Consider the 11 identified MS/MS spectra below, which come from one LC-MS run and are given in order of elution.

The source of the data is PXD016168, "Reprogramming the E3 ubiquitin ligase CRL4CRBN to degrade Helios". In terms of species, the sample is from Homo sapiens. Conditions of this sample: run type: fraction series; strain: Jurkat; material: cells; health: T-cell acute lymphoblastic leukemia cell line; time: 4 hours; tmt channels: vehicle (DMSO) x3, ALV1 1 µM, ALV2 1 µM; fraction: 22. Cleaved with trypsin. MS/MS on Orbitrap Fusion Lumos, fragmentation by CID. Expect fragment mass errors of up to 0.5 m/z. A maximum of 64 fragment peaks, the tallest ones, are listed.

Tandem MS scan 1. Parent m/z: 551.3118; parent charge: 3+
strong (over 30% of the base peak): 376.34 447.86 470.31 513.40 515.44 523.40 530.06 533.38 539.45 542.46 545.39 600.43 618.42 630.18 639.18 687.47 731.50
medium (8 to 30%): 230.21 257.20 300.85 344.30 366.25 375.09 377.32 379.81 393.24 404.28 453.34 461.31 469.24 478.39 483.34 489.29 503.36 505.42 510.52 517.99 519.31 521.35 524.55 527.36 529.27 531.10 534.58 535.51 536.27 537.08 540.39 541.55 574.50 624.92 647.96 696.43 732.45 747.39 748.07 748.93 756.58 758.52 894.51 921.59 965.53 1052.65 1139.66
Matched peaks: 376.34 -> y1 | 513.40 -> y2 | 257.20 -> y2^2 | 600.43 -> y3 | 687.47 -> y4 | 344.30 -> y4^2 | 758.52 -> y5 | 379.81 -> y5^2 | 921.59 -> y6 | 461.31 -> y6^2 | 393.24 -> b1 | 618.42 -> b3 | 731.50 -> b4 | 894.51 -> b5 | 447.86 -> b5^2 | 965.53 -> b6 | 483.34 -> b6^2 | 1052.65 -> b7 | 1139.66 -> b8 | 639.18 -> b9^2 | 517.99 -> y7^2 or b7-H2O^2 | 630.18 -> y9^2 or b9-H2O^2 | 545.39 -> precursor-H2O^3 | 377.32 -> y1 isotope | 732.45 -> b4 isotope
Leading candidate: [TMT6plex]-YPQIYASSHK[TMT6plex], 99%
Modifications: a TMT 6/10/11-plex tag on the N-terminus and a TMT 6/10/11-plex tag on K10; Precursor mass error: +0.0 ppm; Explained intensity: 52%

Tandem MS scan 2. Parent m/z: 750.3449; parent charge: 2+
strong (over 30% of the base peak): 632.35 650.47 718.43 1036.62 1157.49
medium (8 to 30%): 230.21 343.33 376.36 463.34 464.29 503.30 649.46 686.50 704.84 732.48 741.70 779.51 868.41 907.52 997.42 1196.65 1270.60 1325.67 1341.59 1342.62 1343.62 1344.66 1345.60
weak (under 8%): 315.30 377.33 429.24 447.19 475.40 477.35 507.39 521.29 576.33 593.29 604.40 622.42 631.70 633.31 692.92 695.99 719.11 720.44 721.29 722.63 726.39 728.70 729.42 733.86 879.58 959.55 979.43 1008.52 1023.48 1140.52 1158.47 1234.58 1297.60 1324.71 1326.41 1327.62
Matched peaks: 464.29 -> y3 | 593.29 -> y4 | 721.29 -> y5 | 868.41 -> y6 | 997.42 -> y7 | 1157.49 -> y8 | 343.33 -> b1 | 503.30 -> b2 | 632.35 -> b3 | 779.51 -> b4 | 907.52 -> b5 | 1036.62 -> b6 | 1196.65 -> b7 | 1325.67 -> b8 | 447.19 -> y3-NH3 | 576.33 -> y4-NH3 | 979.43 -> y7-H2O | 1140.52 -> y8-NH3 | 315.30 -> a1 | 475.40 -> a2 | 604.40 -> a3 | 879.58 -> a5 | 741.70 -> precursor-H2O^2 | 633.31 -> b3 isotope | 1158.47 -> y8 isotope
Leading candidate: [TMT6plex]-LC[Carbamidomethyl]EFQEC[Carbamidomethyl]ER, 99%
Modifications: a TMT 6/10/11-plex tag on the N-terminus, carbamidomethylation on C2 and carbamidomethylation on C7; Precursor mass error: +0.3 ppm; Explained intensity: 43%

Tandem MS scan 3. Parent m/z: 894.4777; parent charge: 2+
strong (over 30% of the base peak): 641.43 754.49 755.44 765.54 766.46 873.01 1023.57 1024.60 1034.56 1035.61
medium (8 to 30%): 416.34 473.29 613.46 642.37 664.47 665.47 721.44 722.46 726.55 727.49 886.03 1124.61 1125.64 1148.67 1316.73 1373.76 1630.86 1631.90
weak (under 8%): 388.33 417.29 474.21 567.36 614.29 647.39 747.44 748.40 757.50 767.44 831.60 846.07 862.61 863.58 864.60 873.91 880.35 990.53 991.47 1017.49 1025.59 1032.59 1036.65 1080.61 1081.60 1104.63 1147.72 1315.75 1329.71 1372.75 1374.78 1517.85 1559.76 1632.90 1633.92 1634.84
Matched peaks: 567.36 -> y5 | 664.47 -> y6 | 765.54 -> y7 | 1034.56 -> y10 | 1147.72 -> y11 | 1315.75 -> y13 | 1372.75 -> y14 | 416.34 -> b2 | 473.29 -> b3 | 641.43 -> b5 | 754.49 -> b6 | 1023.57 -> b9 | 1124.61 -> b10 | 647.39 -> y6-NH3 | 747.44 -> y7-H2O | 748.40 -> y7-NH3 | 862.61 -> y8-H2O | 1017.49 -> y10-NH3 | 388.33 -> a2 | 613.46 -> a5 | 726.55 -> a6 | 417.29 -> b2 isotope | 474.21 -> b3 isotope | 642.37 -> b5 isotope
Leading candidate: [TMT6plex]-GEGPAIPGDTPPPTPR, 99%
Modifications: a TMT 6/10/11-plex tag on the N-terminus; Precursor mass error: -0.5 ppm; Explained intensity: 44%

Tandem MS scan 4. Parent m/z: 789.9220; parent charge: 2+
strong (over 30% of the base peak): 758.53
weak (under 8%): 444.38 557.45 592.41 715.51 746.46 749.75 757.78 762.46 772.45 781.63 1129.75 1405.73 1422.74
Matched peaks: 444.38 -> b2 | 557.45 -> b3 | 758.53 -> b5
Leading candidate: [TMT6plex]-TLLNSQLEM[Oxidation]ER, 90%
Modifications: a TMT 6/10/11-plex tag on the N-terminus and oxidation on M9; Precursor mass error: +0.5 ppm; Explained intensity: 81%

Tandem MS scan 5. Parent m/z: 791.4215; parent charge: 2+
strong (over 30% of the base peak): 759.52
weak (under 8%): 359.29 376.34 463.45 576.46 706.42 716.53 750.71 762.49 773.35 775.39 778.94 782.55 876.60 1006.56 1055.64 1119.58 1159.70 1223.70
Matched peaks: 376.34 -> y1 | 463.45 -> y2 | 576.46 -> y3 | 706.42 -> b4 | 1006.56 -> b6 | 1119.58 -> b7 | 782.55 -> precursor-H2O^2
Leading candidate: [TMT6plex]-EAM[Oxidation]ENWISK[TMT6plex], 90%
Modifications: a TMT 6/10/11-plex tag on the N-terminus, oxidation on M3 and a TMT 6/10/11-plex tag on K9; Precursor mass error: +0.6 ppm; Explained intensity: 11%

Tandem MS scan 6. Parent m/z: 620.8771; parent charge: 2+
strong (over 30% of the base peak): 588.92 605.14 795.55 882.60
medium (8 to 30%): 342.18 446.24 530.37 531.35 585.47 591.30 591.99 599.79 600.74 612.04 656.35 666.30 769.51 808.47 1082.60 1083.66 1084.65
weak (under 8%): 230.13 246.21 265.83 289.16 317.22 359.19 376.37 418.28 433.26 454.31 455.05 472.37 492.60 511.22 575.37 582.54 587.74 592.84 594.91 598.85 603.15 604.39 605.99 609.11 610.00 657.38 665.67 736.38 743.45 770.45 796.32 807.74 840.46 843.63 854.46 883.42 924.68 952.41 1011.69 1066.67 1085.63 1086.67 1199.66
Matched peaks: 359.19 -> y3 | 472.37 -> y4 | 585.47 -> y5 | 795.55 -> y7 | 924.68 -> y8 | 317.22 -> b1 | 446.24 -> b2 | 656.35 -> b4 | 769.51 -> b5 | 882.60 -> b6 | 1066.67 -> b8 | 342.18 -> y3-NH3 | 454.31 -> y4-H2O | 289.16 -> a1 | 418.28 -> a2 | 612.04 -> precursor-H2O^2 | 657.38 -> b4 isotope | 770.45 -> b5 isotope | 883.42 -> b6 isotope
Leading candidate: [TMT6plex]-SEPILLPSR, 99%
Modifications: a TMT 6/10/11-plex tag on the N-terminus; Precursor mass error: +0.5 ppm; Explained intensity: 31%

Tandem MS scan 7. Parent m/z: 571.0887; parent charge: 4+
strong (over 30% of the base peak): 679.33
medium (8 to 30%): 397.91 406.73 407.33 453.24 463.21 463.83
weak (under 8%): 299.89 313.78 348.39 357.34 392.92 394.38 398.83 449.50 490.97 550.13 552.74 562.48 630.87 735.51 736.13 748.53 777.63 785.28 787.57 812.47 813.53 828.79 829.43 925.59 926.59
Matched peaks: 679.33 -> y8^2 | 453.24 -> y8^3 | 735.51 -> y9^2 | 490.97 -> y9^3 | 785.28 -> y10^2 | 828.79 -> y11^2 | 313.78 -> b3^2 | 357.34 -> b4^2 | 812.47 -> b5 | 406.73 -> b5^2 | 925.59 -> b6 | 463.21 -> b6^2 | 397.91 -> b5-H2O^2 | 813.53 -> b5 isotope | 926.59 -> b6 isotope
Leading candidate: [TMT6plex]-HC[Carbamidomethyl]VSVIPDK[TMT6plex]PSLNK[TMT6plex], 90%
Modifications: a TMT 6/10/11-plex tag on the N-terminus, carbamidomethylation on C2, a TMT 6/10/11-plex tag on K9 and a TMT 6/10/11-plex tag on K14; Precursor mass error: +1.1 ppm; Explained intensity: 79%

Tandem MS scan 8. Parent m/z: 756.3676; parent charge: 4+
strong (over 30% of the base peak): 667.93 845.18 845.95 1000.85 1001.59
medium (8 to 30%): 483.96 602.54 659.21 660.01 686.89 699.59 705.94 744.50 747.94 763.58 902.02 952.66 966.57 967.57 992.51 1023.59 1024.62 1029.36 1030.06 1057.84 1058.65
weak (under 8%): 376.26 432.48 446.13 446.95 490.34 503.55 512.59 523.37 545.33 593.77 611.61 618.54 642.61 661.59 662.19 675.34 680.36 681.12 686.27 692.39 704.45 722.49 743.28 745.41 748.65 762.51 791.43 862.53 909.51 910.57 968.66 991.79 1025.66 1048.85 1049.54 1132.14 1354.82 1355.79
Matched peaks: 763.58 -> y12^2 | 1000.85 -> y16^2 | 1029.36 -> y17^2 | 1057.84 -> y18^2 | 490.34 -> b2 | 618.54 -> b3 | 675.34 -> b4 | 762.51 -> b5 | 909.51 -> b6 | 966.57 -> b7 | 483.96 -> b7^2 | 1023.59 -> b8 | 744.50 -> b5-H2O | 845.18 -> y13^2 or y22^3 | 967.57 -> b7 isotope | 1024.62 -> b8 isotope
Leading candidate: [TMT6plex]-IFQGSFGGPTLYENPHYQSPNM[Oxidation]HR, 90%
Modifications: a TMT 6/10/11-plex tag on the N-terminus and oxidation on M22; Precursor mass error: +0.6 ppm; Explained intensity: 30%

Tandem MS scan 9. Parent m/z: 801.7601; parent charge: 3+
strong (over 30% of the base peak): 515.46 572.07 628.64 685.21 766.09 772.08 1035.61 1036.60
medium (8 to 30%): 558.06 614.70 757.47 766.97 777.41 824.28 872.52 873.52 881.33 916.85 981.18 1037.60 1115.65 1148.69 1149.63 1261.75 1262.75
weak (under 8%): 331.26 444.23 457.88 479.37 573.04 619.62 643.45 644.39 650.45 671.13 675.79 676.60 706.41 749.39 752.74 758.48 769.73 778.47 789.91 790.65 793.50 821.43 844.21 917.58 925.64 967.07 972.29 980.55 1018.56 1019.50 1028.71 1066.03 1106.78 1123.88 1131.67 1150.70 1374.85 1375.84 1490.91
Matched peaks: 331.26 -> y3 | 444.23 -> y4 | 643.45 -> y6 | 757.47 -> y7 | 872.52 -> y8 | 1035.61 -> y9 | 1148.69 -> y10 | 1261.75 -> y11 | 1374.85 -> y12 | 706.41 -> b5 | 777.41 -> b6 | 457.88 -> b7^2 | 515.46 -> b8^2 | 572.07 -> b9^2 | 685.21 -> b11^2 | 824.28 -> b13^2 | 881.33 -> b14^2 | 916.85 -> b15^2 | 980.55 -> b16^2 | 1036.60 -> b17^2 | 1018.56 -> y9-NH3 | 628.64 -> b10^2 or y17^3 | 644.39 -> y6 isotope | 758.48 -> y7 isotope | 778.47 -> b6 isotope | 873.52 -> y8 isotope | 1019.50 -> y9-NH3 isotope
Leading candidate: [TMT6plex]-AGYQGAHDLLLYDNAQIGVR, 99%
Modifications: a TMT 6/10/11-plex tag on the N-terminus; Precursor mass error: +1.6 ppm; Explained intensity: 67%

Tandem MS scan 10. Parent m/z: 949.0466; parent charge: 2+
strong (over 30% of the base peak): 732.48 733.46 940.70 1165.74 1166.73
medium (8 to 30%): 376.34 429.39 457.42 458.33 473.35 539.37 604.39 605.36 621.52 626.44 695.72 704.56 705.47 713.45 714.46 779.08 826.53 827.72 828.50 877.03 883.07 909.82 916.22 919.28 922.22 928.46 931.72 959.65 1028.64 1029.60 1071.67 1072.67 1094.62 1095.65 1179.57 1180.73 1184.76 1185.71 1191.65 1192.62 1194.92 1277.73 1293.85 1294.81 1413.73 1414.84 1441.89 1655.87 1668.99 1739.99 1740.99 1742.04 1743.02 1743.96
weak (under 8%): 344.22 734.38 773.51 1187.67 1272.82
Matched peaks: 376.34 -> y1 | 539.37 -> y2 | 626.44 -> y3 | 713.45 -> y4 | 826.53 -> y5 | 1165.74 -> y8 | 1293.85 -> y9 | 344.22 -> b2 | 457.42 -> b3 | 604.39 -> b4 | 732.48 -> b5 | 1071.67 -> b8 | 1184.76 -> b9 | 1166.73 -> b9-H2O | 429.39 -> a3 | 704.56 -> a5
Leading candidate: [TMT6plex]-GGIFQPELLSSYK[TMT6plex], 99%
Modifications: a TMT 6/10/11-plex tag on the N-terminus and a TMT 6/10/11-plex tag on K13; Precursor mass error: +1.3 ppm; Explained intensity: 36%

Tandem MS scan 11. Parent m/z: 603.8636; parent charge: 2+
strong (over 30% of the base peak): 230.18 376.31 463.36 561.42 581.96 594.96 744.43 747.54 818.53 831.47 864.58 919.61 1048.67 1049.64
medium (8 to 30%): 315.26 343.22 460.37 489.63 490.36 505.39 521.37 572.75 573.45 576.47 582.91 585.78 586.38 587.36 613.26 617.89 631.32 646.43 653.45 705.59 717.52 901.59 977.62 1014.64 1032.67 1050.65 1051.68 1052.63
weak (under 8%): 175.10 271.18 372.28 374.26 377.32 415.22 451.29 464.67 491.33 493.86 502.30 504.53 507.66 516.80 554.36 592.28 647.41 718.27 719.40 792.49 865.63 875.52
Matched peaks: 175.10 -> y1 | 460.37 -> y4 | 646.43 -> y5 | 717.52 -> y6 | 864.58 -> y7 | 343.22 -> b1 | 490.36 -> b2 | 561.42 -> b3 | 747.54 -> b4 | 818.53 -> b5 | 919.61 -> b6 | 1032.67 -> b7 | 271.18 -> y2-NH3 | 372.28 -> y3-NH3 | 901.59 -> b6-H2O | 1014.64 -> b7-H2O | 315.26 -> a1 | 594.96 -> precursor-H2O^2 | 491.33 -> b2 isotope | 647.41 -> y5 isotope | 865.63 -> y7 isotope
Leading candidate: [TMT6plex]-IFAWATLR, 99%
Modifications: a TMT 6/10/11-plex tag on the N-terminus; Precursor mass error: +0.2 ppm; Explained intensity: 42%